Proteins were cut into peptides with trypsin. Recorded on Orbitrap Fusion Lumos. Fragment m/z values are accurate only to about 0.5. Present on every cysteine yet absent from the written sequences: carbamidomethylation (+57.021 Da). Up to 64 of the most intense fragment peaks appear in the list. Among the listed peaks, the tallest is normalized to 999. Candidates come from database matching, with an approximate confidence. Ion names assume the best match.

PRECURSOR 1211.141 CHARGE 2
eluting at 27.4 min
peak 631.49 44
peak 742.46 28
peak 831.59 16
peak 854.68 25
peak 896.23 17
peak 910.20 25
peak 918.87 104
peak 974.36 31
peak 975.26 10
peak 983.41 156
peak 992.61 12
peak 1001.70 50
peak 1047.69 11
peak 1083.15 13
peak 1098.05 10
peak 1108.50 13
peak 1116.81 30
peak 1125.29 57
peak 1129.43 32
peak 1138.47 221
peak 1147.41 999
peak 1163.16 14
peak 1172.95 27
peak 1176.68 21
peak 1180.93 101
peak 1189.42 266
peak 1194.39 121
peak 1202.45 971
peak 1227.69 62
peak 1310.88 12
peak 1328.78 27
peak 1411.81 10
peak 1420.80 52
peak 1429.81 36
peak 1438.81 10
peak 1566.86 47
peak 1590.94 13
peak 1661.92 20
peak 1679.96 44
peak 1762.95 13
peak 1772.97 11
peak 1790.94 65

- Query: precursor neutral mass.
  Using (m/z − 1.00728) × 2, the mass is 2420.267 Da.

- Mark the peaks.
  631.49 → y5
831.59 → y7
918.87 → y16 2+
983.41 → y17 2+
992.61 → b8
1001.70 → y9
1176.68 → b10-H2O
1202.45 → precursor-H2O 2+
1227.69 → y11
1328.78 → y12
1411.81 → y13-H2O
1420.80 → b12
1429.81 → y13
1566.86 → y14
1590.94 → b14
1679.96 → y15
1772.97 → b16-H2O
1790.94 → b16

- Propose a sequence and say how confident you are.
  * EVVEERLHTTPEAVAELNTRK (prob. 99%)